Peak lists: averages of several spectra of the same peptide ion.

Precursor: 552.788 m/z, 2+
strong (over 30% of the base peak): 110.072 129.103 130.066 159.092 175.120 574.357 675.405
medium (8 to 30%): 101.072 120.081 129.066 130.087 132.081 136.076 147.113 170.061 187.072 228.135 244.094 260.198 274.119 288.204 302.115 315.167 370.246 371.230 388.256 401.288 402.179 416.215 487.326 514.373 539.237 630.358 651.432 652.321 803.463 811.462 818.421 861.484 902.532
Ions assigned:
| m/z | ion |
|---|---|
| 147.11 | y1 +K |
| 260.20 | y2 +I |
| 388.26 | y3 +Q |
| 487.33 | y4 +V |
| 574.36 | y5 +S |
| 675.41 | y6 +T |
| 861.48 | y7 +W |
| 129.07 | b2 +AG |
| 244.09 | b3 +D |
| 129.10 | y1-H2O |
| 130.09 | y1-NH3 |
| 370.25 | y3-H2O |
| 371.23 | y3-NH3 |
| 101.07 | a2 |
| 228.14 | int VQ |
| 274.12 | int DW-CO |
| 302.12 | int DW |
| 315.17 | int SVQ |
| 416.22 | int TSVQ |
| 159.09 | Imm-W |
Peptide candidates:
1) AGDWTSVQIK: confident
Modified residues: none
Order not shown by the fragments: A1-G2

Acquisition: The biological source of the sample is Escherichia coli. MS2 fragmentation method: HCD.